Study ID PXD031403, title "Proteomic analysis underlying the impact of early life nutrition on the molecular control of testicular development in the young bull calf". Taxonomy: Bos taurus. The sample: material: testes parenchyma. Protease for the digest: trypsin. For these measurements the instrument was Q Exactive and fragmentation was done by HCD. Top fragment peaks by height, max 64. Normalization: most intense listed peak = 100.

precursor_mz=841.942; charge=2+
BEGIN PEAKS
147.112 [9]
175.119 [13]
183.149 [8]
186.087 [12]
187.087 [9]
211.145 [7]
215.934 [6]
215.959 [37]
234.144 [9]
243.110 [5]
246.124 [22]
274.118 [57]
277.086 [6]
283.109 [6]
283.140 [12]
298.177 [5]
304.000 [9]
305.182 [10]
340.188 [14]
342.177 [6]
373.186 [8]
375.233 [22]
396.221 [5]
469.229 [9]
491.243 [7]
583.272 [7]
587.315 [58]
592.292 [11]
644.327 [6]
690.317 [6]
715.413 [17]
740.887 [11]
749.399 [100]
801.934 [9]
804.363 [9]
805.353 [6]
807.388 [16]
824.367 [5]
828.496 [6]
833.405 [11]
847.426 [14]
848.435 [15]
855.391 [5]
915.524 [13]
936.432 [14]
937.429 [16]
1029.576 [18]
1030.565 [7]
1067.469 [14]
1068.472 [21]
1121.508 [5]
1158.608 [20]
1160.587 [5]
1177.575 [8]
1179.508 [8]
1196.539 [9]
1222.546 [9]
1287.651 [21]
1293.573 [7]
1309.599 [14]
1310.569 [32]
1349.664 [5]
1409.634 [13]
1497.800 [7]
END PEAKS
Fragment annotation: 749.399 [y13++] | 587.315 [y5] | 375.233 [y3] | 1287.651 [y11] | 1158.608 [y10] | 1029.576 [y9] | 715.413 [y6] | 340.188 [internal PLE] | 175.119 [y1] | 915.524 [y8] | 186.087 [b2] | 283.140 [b3] | 740.887 [y13-NH3++] | 469.229 [internal PLEE] | 1497.800 [y13] | 583.272 [internal PLEEN] | 828.496 [y7] | 644.327 [y11++] | 855.391 [b8] | 396.221 [b4]
Interpretation: ANPLEENSLKPDSLR (firm)
Modified residues: none | Chemical formula: C71H119N21O26 | Intensity explained: 42% | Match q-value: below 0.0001